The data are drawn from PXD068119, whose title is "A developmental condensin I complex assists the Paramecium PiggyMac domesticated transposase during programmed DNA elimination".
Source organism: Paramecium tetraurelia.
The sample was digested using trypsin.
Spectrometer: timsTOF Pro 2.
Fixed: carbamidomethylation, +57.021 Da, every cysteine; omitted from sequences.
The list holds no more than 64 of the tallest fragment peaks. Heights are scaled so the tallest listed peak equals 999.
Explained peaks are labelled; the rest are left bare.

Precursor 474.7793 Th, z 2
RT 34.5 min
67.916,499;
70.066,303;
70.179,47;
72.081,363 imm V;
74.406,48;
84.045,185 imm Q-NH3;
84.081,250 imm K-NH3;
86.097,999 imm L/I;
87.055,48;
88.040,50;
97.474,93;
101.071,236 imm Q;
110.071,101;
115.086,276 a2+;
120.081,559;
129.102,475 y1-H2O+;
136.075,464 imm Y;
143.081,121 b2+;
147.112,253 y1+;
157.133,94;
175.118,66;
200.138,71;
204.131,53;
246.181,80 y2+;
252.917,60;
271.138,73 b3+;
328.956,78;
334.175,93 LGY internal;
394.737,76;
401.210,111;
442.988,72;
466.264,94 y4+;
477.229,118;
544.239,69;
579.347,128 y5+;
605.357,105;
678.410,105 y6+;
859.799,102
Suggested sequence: AAQVLGYVK
Est. probability: 99%
Competing matches: none found
PTMs: none | Elemental formula: C44H73N11O12 | Calculated monoisotopic mass: 947.5440 Da | Bonds covered: 6 of 8 | Neutral mass: 947.544 Da | Order taken from the database: G6-Y7